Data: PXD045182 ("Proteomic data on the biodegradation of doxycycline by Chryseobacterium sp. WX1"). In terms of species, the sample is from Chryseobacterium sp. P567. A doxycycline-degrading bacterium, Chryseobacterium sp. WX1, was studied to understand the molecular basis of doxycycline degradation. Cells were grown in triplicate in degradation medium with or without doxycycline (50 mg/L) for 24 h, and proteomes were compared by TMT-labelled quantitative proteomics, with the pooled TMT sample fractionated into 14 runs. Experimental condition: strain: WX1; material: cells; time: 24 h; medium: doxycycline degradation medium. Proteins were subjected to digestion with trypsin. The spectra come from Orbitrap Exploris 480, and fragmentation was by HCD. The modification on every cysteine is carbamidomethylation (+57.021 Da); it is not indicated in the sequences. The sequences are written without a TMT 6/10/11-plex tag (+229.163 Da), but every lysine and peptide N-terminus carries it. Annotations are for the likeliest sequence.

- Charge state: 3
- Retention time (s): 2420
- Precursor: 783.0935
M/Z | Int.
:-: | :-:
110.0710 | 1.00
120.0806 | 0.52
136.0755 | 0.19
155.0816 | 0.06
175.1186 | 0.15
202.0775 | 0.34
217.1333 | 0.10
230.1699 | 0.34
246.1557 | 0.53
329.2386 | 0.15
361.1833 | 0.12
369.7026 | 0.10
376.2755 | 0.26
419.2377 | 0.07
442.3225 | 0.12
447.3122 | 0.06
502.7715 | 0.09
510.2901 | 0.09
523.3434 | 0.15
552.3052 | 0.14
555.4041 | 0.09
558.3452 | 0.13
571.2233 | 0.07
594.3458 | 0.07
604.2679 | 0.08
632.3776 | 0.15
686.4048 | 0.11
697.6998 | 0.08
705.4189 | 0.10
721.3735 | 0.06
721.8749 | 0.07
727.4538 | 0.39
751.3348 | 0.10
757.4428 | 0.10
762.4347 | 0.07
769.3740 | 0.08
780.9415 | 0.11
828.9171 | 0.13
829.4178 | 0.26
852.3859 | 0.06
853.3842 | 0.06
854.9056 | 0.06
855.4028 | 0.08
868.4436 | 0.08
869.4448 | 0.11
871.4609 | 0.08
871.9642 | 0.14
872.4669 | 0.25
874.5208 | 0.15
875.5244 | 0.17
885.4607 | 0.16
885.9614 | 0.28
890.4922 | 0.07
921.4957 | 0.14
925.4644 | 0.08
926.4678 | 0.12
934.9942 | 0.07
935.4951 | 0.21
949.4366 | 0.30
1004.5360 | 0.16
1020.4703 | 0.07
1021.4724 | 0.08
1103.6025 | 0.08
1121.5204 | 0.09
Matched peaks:
376.2755 → y1
523.3434 → y2
686.4048 → y3
757.4428 → y4
872.4669 → y5
558.3452 → b3
705.4189 → b4
762.4347 → b5
890.4922 → b6
1004.5360 → b7
1103.6025 → b8
120.0806 → imm F
136.0755 → imm Y
230.1699 → cleaved tag
Peptide: SLQFGQNVLASTN[Deamidated]AYFK (confidence 98%)
Calculated monoisotopic mass: 2346.2625 Da
Matched intensity: 25%
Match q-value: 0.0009
Measured neutral mass: 2346.259 Da